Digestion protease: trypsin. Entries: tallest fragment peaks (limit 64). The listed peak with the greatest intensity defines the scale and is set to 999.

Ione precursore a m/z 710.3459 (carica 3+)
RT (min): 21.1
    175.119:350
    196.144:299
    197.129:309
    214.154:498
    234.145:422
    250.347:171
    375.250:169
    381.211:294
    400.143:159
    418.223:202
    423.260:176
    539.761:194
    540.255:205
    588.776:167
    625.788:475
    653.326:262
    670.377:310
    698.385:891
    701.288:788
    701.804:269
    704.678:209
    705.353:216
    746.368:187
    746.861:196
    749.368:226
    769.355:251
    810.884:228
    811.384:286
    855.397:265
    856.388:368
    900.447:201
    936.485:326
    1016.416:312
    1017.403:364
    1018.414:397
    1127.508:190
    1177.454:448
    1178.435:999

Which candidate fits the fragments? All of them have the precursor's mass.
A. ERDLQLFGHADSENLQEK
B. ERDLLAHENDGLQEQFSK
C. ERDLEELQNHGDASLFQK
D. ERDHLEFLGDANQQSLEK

(B)
Matched b and y ions stand at 0 for A, 9 for B, 0 for C and 0 for D.

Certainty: very strong, 99%
Matched peaks: y2 234.145, y3 381.211, b7(2+) 418.223, b9(2+) 539.761, b10-NH3(2+) 588.776, b11(2+) 625.788, b6 698.385, precursor-NH3(3+) 704.678, b13(2+) 746.368, b14(2+) 810.884, b14(2+) M+1 811.384, y8 936.485